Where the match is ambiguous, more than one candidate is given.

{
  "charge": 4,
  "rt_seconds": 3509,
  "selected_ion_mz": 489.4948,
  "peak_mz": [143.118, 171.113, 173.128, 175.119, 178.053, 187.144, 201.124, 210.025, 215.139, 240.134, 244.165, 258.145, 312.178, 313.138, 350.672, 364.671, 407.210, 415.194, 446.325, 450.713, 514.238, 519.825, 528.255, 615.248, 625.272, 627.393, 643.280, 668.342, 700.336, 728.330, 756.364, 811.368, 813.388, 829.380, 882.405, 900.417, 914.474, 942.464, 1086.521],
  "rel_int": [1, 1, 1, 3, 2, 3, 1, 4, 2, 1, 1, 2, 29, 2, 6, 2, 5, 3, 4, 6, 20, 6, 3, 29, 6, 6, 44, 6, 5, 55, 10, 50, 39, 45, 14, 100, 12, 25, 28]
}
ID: IGGDRNDITLSGLESDHR
Confidence in the match: 0.70
Next best: IGGDRNDTILSGLESDHR, probability 0.30
Measured neutral mass: 1953.950 Da
Marked peaks (top candidate):
143.118 → a2
171.113 → b2
173.128 → internal-LS-28
175.119 → y1
187.144 → internal-IT-28
201.124 → internal-LS
215.139 → internal-IT
240.134 → internal-LSG-18
258.145 → internal-LSG
312.178 → y2
313.138 → y5-18^2+
364.671 → b7^2+
450.713 → y8^2+
514.238 → y4
625.272 → y5-18
643.280 → y5
700.336 → a7
728.330 → b7
756.364 → y6
813.388 → y7
882.405 → y8-18
900.417 → y8
914.474 → a9
942.464 → b9

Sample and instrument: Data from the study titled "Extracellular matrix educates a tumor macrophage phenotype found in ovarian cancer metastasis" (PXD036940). Sample organism: Homo sapiens. Conditions of this sample: clinical group: ovarian cancer metastasis; extract: ECM enrichment, urea solubilization, trypsin digest. Peptides were generated by digestion with trypsin. Tandem mass spectra were obtained on Q Exactive.